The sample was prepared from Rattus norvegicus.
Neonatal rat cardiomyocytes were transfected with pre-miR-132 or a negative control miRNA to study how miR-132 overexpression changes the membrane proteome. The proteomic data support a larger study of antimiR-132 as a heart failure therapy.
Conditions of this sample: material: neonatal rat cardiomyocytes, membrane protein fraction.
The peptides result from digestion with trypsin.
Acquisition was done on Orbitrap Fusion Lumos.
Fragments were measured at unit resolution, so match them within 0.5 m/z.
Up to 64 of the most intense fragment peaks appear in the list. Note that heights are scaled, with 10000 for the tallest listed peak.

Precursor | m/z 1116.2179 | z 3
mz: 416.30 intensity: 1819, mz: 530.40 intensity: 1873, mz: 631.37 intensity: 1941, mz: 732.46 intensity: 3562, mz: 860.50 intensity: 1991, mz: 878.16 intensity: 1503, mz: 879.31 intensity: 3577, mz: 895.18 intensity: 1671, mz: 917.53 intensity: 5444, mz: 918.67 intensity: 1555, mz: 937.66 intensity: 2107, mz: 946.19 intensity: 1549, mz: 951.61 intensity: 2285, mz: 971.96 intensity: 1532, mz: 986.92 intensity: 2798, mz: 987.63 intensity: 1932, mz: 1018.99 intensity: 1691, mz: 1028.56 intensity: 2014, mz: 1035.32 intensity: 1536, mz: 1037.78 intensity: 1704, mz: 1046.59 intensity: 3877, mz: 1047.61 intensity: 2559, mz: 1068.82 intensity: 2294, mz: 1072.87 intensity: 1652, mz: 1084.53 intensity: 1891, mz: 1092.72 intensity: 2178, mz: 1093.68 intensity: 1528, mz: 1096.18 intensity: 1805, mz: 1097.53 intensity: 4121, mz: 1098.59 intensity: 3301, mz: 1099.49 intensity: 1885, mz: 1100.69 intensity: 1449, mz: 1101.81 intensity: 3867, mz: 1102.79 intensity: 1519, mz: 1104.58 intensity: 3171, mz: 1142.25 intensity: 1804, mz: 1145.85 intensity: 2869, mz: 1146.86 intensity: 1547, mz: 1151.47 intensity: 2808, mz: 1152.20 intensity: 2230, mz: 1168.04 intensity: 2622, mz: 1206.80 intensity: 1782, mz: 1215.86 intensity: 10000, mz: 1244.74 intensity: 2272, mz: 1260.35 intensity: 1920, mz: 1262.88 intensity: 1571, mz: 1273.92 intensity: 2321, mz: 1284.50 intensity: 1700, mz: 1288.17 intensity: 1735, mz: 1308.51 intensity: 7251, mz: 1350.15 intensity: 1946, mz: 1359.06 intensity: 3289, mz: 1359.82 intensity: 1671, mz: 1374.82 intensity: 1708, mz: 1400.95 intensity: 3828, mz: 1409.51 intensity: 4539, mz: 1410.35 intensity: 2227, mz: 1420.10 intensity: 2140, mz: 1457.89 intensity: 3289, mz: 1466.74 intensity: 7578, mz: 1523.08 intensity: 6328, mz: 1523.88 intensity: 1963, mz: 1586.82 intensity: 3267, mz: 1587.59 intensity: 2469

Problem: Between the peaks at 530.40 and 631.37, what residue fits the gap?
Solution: The spacing comes out at 100.97. That corresponds to threonine (T), residue mass 101.05.

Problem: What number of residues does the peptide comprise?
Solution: Peptide length = 31 residues.

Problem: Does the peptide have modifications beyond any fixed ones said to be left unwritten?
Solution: Modified: yes (carbamidomethylation on C6).

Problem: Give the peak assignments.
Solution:
416.30  y3
530.40  y4
631.37  y5
732.46  y6
860.50  y7
895.18  b17++
917.53  y8
918.67  y8 isotope
951.61  b18++
1037.78  b20++ or y19++
1046.59  y9
1047.61  y9 isotope
1092.72  b21-H2O++
1101.81  b21++
1142.25  b22-H2O++
1145.85  y10
1146.86  y10 isotope
1151.47  b22++
1206.80  b23-H2O++
1215.86  b23++
1273.92  y11
1308.51  b25++
1359.06  b26++
1374.82  y12
1409.51  b27++
1523.08  b29++
1586.82  b30++

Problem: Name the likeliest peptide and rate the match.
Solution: VREAMC(cam)PGVSGEDSSLLLATQVEGQTTNLQR - almost certain